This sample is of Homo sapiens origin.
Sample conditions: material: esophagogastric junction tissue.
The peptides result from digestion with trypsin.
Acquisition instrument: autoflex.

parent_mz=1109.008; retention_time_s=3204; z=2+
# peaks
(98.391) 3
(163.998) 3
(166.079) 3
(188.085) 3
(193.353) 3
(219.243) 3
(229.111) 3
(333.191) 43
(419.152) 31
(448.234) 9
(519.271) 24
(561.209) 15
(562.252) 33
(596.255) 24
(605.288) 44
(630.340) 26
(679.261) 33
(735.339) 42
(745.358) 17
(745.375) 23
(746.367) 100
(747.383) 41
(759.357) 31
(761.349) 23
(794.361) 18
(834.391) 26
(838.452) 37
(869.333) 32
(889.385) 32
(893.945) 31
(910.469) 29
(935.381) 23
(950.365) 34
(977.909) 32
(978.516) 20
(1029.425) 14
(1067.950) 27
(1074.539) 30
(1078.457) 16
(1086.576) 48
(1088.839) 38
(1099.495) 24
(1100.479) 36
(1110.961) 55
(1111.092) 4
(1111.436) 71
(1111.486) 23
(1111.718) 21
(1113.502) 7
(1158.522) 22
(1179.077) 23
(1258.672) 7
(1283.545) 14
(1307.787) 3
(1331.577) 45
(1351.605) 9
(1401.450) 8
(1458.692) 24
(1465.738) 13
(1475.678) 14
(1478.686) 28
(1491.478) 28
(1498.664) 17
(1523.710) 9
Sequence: GETMEVIEKPENDPEWWK
ID confidence: very likely
Other possibilities: none in contention
Bonds covered: 5 of 17
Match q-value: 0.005
Taxon: Homo sapiens
Neutral mass: 2216.001 Da
Residues the ladder does not order: G1-M4, E5-E8, K9-D13, P14-E15, W17-K18
Fragment annotation: 333.19 (y2) | 419.15 (b4) | 519.27 (y3) | 745.38 (y5) | 889.39 (b8) | 1100.48 (precursor-NH3(2+))